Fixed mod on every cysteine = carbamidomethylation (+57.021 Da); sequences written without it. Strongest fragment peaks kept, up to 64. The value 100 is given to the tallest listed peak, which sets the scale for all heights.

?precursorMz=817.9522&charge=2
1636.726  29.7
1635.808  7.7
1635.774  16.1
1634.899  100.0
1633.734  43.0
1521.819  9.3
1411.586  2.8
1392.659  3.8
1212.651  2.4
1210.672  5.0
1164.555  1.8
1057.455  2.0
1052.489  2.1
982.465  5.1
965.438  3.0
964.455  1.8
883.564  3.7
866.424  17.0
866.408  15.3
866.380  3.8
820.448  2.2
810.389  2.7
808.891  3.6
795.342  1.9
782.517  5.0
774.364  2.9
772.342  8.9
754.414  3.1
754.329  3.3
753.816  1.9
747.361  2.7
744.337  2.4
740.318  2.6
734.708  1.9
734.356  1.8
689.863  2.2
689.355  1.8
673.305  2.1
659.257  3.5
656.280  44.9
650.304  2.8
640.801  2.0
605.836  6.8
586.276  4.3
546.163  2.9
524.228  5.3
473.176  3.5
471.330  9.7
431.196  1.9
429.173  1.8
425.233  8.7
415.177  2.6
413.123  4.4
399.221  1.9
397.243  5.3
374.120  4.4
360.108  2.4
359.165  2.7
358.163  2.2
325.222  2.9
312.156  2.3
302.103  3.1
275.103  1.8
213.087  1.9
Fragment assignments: y4 (471.330) | y11 2+ (605.836) | y7 (782.517) | y8 (883.564) | y11 (1210.672) | y14 (1521.819) | prec (1634.899)
Best match: IPDVPDDTPTIPVKK (high)
Modified residues: none
Elemental formula: C74H123N17O24
Calculated mass: 1633.8927 Da
Error: -1.7 ppm
Explained intensity: 30%
Bond coverage: 5 of 14
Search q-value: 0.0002
Taxon: Caulobacter vibrioides
Observed mass: 1633.890 Da
Stretches of unproven order: P2-V4, P5-D7, P9-I11, P12-K15

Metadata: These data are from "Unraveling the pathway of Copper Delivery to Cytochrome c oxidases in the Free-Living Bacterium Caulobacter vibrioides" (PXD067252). The biological material was derived from Caulobacter vibrioides NA1000. Sample details: strain: NA1000; material: whole cells. Proteolysis was carried out with trypsin. Recorded on timsTOF Pro.